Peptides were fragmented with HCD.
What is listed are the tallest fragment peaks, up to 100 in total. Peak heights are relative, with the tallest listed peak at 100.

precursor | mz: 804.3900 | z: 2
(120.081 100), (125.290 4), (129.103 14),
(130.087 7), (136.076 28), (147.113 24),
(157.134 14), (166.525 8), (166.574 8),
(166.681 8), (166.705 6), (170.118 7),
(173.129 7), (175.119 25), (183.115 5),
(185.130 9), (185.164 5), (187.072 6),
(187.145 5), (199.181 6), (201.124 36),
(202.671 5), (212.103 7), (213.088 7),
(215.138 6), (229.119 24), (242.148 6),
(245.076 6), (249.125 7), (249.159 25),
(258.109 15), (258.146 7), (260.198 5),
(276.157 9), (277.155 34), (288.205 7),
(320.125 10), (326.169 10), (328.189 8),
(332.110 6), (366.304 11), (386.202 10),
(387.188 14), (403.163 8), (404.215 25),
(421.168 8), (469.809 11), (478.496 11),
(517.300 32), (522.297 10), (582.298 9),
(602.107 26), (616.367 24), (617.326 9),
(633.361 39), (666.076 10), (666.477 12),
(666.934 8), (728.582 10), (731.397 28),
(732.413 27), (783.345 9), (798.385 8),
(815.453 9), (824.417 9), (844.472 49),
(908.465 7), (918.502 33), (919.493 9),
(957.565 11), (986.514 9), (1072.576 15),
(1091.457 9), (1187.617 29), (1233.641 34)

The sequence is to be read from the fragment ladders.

Neutral precursor mass: 1606.765 Da, from m/z 804.3900 at charge 2+.

y series, read from the C-terminus, beginning at water plus a proton (19.018):
y1 147.113: +128.095 = K
y2 276.157: +129.044 = E
y3 404.215: +128.058 = Q
y4 517.300: +113.085 = L/I
y5 616.367: +99.067 = V
y6 731.397: +115.030 = D
y7 844.472: +113.075 = L/I
y8 957.565: +113.093 = L/I
y10 1187.617: +230.052 = tentatively D + D
What is left from the last y ion to MH+: 420.16 = unidentified residues

b series, read from the N-terminus, starting from a proton (1.007):
b? 320.125: +319.118 = unidentified residues
b? 421.168: +101.043 = T

The steps fix [gap 319.118]T[gap 230.052]LLDVLQEK, where a mass stands for residues that they leave open. Read L as L or I.

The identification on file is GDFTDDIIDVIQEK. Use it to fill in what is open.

GDF accounts for the 319.118 gap (calc. 319.117).
DD accounts for the 230.052 gap (calc. 230.054).
The peptide's calculated mass is 1606.773 Da.

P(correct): 90%
Fragment ions: 120.081 [F immonium], 129.103 [y1-H2O], 130.087 [y1-NH3], 147.113 [y1], 258.146 [y2-H2O], 276.157 [y2], 320.125 [b3], 328.189 [internal-IDV], 332.110 [internal-TDD], 386.202 [y3-H2O], 387.188 [y3-NH3], 403.163 [b4-H2O], 404.215 [y3], 421.168 [b4], 517.300 [y4], 616.367 [y5], 731.397 [y6], 844.472 [y7], 957.565 [y8], 1187.617 [y10]